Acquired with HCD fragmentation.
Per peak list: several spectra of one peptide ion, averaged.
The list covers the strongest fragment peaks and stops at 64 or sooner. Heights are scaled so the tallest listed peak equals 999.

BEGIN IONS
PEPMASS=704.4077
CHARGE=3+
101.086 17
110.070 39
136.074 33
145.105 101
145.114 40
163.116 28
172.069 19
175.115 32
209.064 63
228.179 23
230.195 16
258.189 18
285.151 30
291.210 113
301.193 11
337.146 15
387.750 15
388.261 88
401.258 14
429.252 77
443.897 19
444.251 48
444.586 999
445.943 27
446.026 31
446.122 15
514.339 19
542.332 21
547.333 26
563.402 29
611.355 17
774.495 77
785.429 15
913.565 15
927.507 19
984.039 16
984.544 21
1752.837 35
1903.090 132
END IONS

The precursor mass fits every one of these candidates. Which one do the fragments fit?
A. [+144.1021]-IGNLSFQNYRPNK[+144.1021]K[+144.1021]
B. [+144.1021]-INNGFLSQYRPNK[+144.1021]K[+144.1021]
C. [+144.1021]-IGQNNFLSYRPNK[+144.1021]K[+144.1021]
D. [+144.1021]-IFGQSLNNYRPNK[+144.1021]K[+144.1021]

[+144.1021]-IGNLSFQNYRPNK[+144.1021]K[+144.1021], listed as A.

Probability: 99%
Peak identities: 291.210 is y1 | 563.402 is y2 | 774.495 is y4 | 387.750 is y4++ | 547.333 is y6++ | 785.429 is y10++ | 927.507 is y13++ | 258.189 is b1 | 429.252 is b3 | 542.332 is b4 | 913.565 is y5-NH3 | 611.355 is b5-H2O | 230.195 is a1 | 401.258 is a3 | 514.339 is a4 | 285.151 is int. GNL | 136.074 is Imm-Y | 145.105 is tag ion